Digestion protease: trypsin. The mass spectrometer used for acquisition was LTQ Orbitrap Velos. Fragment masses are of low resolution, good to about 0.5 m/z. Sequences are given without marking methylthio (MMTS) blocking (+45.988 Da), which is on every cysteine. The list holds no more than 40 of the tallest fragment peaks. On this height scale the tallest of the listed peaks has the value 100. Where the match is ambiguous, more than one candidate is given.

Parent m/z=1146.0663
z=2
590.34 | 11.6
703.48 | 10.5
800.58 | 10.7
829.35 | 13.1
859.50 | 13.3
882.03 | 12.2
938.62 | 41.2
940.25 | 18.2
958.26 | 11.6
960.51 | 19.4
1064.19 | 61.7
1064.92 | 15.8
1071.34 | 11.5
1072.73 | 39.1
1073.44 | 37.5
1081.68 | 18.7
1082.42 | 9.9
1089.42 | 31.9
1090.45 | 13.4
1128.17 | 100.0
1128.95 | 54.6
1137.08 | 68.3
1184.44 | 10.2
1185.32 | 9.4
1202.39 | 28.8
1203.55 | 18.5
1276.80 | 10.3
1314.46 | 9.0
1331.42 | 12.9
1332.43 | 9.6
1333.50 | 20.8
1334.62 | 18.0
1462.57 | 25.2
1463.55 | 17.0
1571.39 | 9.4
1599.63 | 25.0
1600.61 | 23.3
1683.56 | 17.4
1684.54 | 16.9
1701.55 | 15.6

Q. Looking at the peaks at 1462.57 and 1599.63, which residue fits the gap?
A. The step is 137.06; histidine (H) has residue mass 137.06 and matches it.

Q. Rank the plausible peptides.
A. EGNDLYHEMIETGVISLKDK (confidence 0.99)

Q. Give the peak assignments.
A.
590.34  y5
703.48  y6
859.50  y8
960.51  y9
1089.42  y10
1333.50  y12
1462.57  y13
1599.63  y14
800.58  y14^2+
882.03  y15^2+
938.62  y16^2+
1081.68  y19^2+
829.35  b7
958.26  b8
1331.42  b11
1701.55  b15
1073.44  b19^2+
940.25  b8-H2O
1314.46  b11-NH3
1571.39  b14-NH3
1683.56  b15-H2O
1071.34  b9-H2O or y10-H2O
1184.44  b10-H2O or y11-H2O
1202.39  b10 or y11
1137.08  prec-H2O^2+
1090.45  y10 isotope
1332.43  b11 isotope
1334.62  y12 isotope
1463.55  y13 isotope
1600.61  y14 isotope

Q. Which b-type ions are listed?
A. b7, b8, b11, b15 and b19.

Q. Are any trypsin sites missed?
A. 1, C-terminal to K18.

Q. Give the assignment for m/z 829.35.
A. That peak, m/z 829.35, is b7: the first 7 residues (EGNDLYH), charge 1+.